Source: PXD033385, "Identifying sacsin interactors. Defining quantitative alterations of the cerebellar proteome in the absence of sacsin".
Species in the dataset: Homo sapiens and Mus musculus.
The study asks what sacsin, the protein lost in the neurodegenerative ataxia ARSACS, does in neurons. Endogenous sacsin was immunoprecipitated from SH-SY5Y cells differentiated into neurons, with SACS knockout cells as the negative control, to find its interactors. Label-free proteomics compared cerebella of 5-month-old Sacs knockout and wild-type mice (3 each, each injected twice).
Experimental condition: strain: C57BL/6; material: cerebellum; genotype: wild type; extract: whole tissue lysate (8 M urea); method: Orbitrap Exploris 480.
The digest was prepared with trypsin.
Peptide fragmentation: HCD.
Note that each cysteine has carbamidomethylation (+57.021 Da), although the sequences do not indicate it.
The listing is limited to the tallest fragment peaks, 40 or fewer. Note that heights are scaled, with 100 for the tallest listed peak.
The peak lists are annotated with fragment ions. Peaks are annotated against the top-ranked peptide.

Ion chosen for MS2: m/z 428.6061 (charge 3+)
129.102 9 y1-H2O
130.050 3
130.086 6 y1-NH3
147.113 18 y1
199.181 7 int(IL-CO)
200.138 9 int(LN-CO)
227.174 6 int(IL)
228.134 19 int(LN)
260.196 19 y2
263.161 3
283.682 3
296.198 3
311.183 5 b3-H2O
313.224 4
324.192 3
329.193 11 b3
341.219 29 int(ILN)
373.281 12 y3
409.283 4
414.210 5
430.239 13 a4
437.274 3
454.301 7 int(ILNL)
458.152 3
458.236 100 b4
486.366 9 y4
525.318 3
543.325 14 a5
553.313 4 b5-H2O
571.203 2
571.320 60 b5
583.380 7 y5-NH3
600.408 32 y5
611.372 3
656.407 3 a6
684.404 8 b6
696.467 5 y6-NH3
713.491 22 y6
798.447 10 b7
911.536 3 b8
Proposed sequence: RATEILNLLLK
Confidence: secure
PTMs: none; Theoretical neutral mass: 1282.7973 Da; Error: -0.6 ppm; Intensity explained: 92%; Cleavages seen: 8 of 10; Neutral mass: 1282.796 Da; Residues whose order the peaks leave open: R1-T3